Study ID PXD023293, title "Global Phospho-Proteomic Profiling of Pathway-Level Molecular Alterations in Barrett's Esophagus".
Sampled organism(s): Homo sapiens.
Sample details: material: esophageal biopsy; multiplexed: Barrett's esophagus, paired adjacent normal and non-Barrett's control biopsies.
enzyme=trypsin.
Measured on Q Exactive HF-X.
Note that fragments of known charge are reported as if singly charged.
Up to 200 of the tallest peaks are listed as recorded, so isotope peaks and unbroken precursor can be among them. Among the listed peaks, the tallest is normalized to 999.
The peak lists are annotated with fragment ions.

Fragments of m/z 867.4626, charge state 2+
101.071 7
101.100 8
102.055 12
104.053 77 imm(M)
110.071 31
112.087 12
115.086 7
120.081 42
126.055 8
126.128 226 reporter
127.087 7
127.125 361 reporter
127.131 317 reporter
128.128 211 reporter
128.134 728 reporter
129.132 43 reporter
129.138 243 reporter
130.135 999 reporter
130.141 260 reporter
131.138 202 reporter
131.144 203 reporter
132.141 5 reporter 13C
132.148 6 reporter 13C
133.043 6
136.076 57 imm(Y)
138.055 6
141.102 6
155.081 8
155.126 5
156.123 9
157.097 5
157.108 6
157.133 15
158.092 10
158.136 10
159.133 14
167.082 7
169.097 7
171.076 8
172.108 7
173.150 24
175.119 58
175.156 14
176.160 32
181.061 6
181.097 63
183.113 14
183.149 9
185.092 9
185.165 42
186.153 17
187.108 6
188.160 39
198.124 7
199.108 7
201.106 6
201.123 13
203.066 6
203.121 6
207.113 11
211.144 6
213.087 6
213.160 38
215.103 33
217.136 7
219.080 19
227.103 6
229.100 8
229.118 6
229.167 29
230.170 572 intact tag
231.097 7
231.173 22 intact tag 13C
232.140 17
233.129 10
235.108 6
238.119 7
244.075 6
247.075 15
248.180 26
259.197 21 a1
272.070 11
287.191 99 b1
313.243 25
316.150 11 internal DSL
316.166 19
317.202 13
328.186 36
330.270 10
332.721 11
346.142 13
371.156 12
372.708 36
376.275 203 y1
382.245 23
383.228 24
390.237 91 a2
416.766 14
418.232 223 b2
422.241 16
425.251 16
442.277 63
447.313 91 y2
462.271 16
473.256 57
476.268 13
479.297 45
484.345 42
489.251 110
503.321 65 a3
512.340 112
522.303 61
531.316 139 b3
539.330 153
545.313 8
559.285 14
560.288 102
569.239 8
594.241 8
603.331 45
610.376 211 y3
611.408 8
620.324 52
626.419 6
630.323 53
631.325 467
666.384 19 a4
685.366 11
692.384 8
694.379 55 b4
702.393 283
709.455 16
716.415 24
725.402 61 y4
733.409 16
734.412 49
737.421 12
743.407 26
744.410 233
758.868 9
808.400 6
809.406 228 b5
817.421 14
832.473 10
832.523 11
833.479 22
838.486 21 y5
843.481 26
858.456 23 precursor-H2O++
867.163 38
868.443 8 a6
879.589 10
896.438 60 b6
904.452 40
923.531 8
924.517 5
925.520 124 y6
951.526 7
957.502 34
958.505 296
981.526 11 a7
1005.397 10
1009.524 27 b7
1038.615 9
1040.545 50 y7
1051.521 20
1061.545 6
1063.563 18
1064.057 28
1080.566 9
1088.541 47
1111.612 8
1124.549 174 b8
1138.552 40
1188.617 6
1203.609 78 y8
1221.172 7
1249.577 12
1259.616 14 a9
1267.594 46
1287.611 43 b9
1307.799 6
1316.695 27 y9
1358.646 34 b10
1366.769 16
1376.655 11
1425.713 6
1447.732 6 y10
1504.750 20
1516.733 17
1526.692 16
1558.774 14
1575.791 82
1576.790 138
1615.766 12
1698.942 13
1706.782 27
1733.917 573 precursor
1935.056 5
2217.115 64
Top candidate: [TMT6plex]-GMIYDSLDYAK[TMT6plex]
Match probability: 0.99
Other contenders: none in contention
Molecular formula: C73[13C]8H126N14[15N]2O23S
Error: -0.3 ppm
Matched intensity: 62%
Cleavages seen: 10 of 10
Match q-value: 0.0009
Species: Homo sapiens
Peptide ends: one end was not made by the enzyme